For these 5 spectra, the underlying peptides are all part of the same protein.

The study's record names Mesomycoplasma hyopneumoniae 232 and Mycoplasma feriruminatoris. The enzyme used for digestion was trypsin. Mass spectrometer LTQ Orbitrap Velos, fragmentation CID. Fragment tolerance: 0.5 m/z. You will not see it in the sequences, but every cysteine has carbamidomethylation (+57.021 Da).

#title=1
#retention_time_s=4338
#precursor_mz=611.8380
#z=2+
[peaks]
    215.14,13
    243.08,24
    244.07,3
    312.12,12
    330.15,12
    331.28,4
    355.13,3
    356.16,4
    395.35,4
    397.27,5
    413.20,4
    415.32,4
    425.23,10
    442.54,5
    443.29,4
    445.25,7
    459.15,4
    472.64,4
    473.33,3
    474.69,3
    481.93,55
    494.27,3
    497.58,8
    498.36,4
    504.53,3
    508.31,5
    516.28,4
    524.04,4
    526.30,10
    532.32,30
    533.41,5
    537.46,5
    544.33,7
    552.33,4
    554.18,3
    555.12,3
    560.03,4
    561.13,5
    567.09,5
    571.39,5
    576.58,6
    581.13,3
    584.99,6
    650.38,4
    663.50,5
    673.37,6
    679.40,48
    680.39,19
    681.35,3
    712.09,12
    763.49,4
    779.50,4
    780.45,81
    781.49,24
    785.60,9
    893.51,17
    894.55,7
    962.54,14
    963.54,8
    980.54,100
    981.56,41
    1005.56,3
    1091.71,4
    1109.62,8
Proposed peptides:
#1 IESLTFSNLAK: 99%
Ion assignments:
215.14,a2
243.08,b2
312.12,b3-18
330.15,b3
415.32,a4
425.23,b4-18
443.29,b4
445.25,y4
481.93,y9-18(2+)
516.28,a5
526.30,b5-18
532.32,y5
533.41,y5+i
544.33,b5
673.37,b6-18
679.40,y6
680.39,y6+i
763.49,y7-17
780.45,y7
781.49,y7+i
893.51,y8
894.55,y8+i
962.54,y9-18
980.54,y9
981.56,y9+i
1005.56,b9
1109.62,y10

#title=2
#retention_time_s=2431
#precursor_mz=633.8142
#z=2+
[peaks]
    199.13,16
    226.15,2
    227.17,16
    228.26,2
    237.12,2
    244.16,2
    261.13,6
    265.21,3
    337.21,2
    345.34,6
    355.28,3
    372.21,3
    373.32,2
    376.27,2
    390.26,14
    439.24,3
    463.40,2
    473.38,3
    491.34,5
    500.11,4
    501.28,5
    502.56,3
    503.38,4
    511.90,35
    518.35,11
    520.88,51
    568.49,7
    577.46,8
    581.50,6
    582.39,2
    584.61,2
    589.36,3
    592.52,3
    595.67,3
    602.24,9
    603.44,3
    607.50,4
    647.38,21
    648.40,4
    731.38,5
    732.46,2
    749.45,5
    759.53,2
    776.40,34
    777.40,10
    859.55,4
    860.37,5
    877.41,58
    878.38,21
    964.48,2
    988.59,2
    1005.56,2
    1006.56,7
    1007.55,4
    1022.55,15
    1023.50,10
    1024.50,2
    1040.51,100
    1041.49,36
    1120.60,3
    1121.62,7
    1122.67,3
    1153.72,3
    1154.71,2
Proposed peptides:
#1 LLYTEEQENK: 99%
Ion assignments:
199.13,a2
227.17,b2
244.16,y2-17
261.13,y2
390.26,y3 or b3
473.38,b4-18
491.34,b4
501.28,y4-17
511.90,y8-18(2+)
518.35,y4
520.88,y8(2+)
577.46,y9(2+)
602.24,b5-18
603.44,b5-18+i
647.38,y5
648.40,y5+i
731.38,b6-18
732.46,b6-18+i
749.45,b6
776.40,y6
777.40,y6+i
877.41,y7
878.38,y7+i
988.59,b8-18
1006.56,b8
1007.55,b8+i
1022.55,y8-18
1040.51,y8
1041.49,y8+i
1120.60,b9
1153.72,y9
1154.71,y9+i

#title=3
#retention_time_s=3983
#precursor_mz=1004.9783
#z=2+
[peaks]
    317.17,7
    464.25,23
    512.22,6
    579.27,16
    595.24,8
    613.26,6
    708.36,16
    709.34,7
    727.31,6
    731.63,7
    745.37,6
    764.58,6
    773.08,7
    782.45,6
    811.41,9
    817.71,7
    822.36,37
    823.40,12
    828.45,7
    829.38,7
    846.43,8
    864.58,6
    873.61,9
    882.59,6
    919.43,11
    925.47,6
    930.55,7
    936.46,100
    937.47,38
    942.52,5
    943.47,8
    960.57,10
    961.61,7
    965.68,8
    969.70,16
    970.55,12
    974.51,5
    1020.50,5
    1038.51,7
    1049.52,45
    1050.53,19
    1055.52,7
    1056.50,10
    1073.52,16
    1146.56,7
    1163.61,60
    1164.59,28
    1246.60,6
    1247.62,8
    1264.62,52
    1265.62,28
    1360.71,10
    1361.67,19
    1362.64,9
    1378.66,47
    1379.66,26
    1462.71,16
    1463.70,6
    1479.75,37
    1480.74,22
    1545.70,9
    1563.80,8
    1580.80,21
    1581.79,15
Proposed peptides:
#1 LDEATTNTNLNNEDFGLK: 99%
Ion assignments:
317.17,y3
464.25,y4
512.22,b5-18
579.27,y5
613.26,b6-18
708.36,y6
709.34,y6+i
727.31,b7-18
745.37,b7
822.36,y7
823.40,y7+i
828.45,b8-18
829.38,b8-17
846.43,b8
919.43,y8-17
936.46,y8
937.47,y8+i
942.52,b9-18
943.47,b9-17
960.57,b9
961.61,b9+i
1049.52,y9
1050.53,y9+i
1055.52,b10-18
1056.50,b10-17
1073.52,b10
1146.56,y10-17
1163.61,y10
1164.59,y10+i
1246.60,y11-18
1247.62,y11-17
1264.62,y11
1265.62,y11+i
1360.71,y12-18
1361.67,y12-17
1362.64,y12-17+i
1378.66,y12
1379.66,y12+i
1462.71,y13-17
1463.70,y13-17+i
1479.75,y13
1480.74,y13+i
1545.70,b14
1563.80,y14-17
1580.80,y14
1581.79,y14+i

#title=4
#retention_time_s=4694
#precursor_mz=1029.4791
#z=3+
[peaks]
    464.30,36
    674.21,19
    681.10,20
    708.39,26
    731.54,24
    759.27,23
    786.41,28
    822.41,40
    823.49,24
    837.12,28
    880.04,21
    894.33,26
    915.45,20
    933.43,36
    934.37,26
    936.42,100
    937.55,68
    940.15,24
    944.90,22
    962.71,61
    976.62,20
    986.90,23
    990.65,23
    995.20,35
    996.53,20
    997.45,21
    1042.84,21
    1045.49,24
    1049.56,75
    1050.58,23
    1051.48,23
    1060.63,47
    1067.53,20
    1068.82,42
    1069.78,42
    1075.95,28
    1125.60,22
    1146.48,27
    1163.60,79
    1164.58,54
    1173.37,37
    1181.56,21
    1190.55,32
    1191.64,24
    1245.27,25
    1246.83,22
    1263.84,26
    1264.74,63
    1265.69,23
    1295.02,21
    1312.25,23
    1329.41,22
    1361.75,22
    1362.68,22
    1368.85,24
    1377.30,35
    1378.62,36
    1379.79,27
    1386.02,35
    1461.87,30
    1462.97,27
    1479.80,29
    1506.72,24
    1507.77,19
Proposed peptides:
#1 NSDNNYEIKLDEATTNTNLNNEDFGLK: 99%
Ion assignments:
464.30,y4
708.39,y6
731.54,y13-18(2+)
822.41,y7
823.49,y7+i
936.42,y8
937.55,y8+i
962.71,b17(2+) or y25(3+)
1049.56,y9
1050.58,y9+i
1068.82,y19(2+)
1075.95,b19(2+)
1125.60,y20(2+)
1163.60,y10
1164.58,y10+i
1264.74,y11
1265.69,y11+i
1312.25,b23(2+)
1378.62,y12
1379.79,y12+i
1386.02,y24(2+) or b24(2+)
1461.87,b26-18(2+)
1479.80,y13
1506.72,b13
1507.77,b13+i

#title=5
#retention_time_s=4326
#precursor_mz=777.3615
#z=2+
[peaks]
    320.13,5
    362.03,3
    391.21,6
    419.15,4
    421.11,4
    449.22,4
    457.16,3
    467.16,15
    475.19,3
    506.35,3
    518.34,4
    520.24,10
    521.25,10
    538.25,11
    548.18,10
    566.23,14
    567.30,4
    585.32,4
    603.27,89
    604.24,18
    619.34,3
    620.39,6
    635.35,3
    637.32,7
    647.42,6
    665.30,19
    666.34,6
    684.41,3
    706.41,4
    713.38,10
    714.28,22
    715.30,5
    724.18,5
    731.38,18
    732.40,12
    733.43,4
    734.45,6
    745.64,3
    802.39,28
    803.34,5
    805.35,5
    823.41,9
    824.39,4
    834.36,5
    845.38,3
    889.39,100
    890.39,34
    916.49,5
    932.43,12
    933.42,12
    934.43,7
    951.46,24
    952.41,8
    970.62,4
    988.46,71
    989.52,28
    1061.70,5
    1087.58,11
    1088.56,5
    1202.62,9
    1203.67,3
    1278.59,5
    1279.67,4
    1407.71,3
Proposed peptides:
#1 FGFDVVSAQPDDEK: 99%
Ion assignments:
391.21,y3
449.22,b4-18
467.16,b4
506.35,y4
538.25,a5
548.18,b5-18
566.23,b5
567.30,b5+i
585.32,y5-18
603.27,y5
604.24,y5+i
637.32,a6
647.42,b6-18
665.30,b6
666.34,b6+i
713.38,y6-18
714.28,y6-17
715.30,y6-17+i
731.38,y6
734.45,b7-18
802.39,y7
803.34,y7+i
805.35,b8-18
823.41,b8
824.39,b8+i
889.39,y8
890.39,y8+i
951.46,b9
952.41,b9+i
988.46,y9
989.52,y9+i
1087.58,y10
1088.56,y10+i
1202.62,y11
1203.67,y11+i
1278.59,b12
1279.67,b12+i
1407.71,b13

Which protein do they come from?
LppA family lipoprotein (mhp682, Q5ZZM5, Mesomycoplasma hyopneumoniae).

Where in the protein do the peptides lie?
LLYTEEQENK (245-254), FGFDVVSAQPDDEK (326-339), IESLTFSNLAK (365-375), NSDNNYEIKLDEATTNTNLNNEDFGLK (376-402), LDEATTNTNLNNEDFGLK (385-402).

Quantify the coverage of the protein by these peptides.
In residues: 62 of 521, or 12%.